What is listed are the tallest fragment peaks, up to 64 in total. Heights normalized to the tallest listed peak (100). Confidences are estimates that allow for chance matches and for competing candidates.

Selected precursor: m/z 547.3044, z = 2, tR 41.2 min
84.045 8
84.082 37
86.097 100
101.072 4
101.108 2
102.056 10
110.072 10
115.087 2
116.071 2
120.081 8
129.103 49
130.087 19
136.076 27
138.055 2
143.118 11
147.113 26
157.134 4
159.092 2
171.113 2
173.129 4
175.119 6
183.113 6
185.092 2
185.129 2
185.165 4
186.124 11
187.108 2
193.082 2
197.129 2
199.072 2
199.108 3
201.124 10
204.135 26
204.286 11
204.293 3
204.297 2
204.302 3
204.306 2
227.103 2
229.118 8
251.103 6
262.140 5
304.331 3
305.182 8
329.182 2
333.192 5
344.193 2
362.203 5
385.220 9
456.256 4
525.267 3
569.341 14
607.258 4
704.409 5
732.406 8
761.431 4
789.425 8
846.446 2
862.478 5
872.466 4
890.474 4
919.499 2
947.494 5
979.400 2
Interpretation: RLDALYGTGK
Confidence: 0.99
Modified residues: none
Monoisotopic mass: 1092.5928 Da
Error: +1.4 ppm
Share of listed intensity explained: 74%
Bonds covered: 7 of 9
Labelled peaks: imm. L/I 86.097 | y1-H2O 129.103 | imm. K-NH3 84.082 | imm. Y 136.076 | y2 204.135 | y1 147.113 | y1-NH3 130.087 | b5 569.341 | y2-H2O 186.124 | int LD-CO 201.124 | b3 385.220 | y3 305.182 | int LD 229.118 | b6 732.406 | b7 789.425 | a6 704.409 | b9 947.494 | y4 362.203 | a8 862.478 | int AL-CO 157.134 | b8-H2O 872.466 | b8 890.474 | b4 456.256 | a7 761.431 | y5 525.267 | imm. K 101.108 | y2-NH3 187.108 | y4-H2O 344.193 | a9 919.499 | int AL 185.129

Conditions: Protease: trypsin. The instrument was Q Exactive.